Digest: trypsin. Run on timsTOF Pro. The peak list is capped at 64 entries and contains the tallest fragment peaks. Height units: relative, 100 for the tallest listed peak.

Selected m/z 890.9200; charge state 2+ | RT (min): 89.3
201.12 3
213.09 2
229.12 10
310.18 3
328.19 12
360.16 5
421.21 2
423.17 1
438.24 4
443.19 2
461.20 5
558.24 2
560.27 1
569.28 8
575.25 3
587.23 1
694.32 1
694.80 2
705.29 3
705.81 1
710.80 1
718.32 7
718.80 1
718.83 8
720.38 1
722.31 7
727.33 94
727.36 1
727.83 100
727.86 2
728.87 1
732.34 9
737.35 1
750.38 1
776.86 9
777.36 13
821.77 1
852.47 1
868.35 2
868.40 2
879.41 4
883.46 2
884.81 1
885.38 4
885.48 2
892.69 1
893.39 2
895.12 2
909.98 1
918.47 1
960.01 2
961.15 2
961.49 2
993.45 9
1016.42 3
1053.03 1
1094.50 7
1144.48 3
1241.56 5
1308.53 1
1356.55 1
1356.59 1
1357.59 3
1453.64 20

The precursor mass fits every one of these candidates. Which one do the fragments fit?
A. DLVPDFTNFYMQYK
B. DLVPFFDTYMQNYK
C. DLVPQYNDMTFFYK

Selected: A, DLVPDFTNFYMQYK.

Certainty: 0.99
Fragment assignments: 310.18 y2, 438.24 y3, 569.28 y4, 732.34 y5, 879.41 y6, 993.45 y7, 1094.50 y8, 1241.56 y9, 1356.59 y10, 1453.64 y11, 727.33 y11 2+, 776.86 y12 2+, 229.12 b2, 328.19 b3, 421.21 y3-NH3, 718.32 y11-H2O 2+, 201.12 a2, 213.09 PD internal, 360.16 PDF internal, 423.17 YMQ internal, 461.20 PDFT internal, 722.31 PDFTNF internal, 718.83 y11-H2O 2+ iso1, 727.83 y11 2+ iso1, 777.36 y12 2+ iso1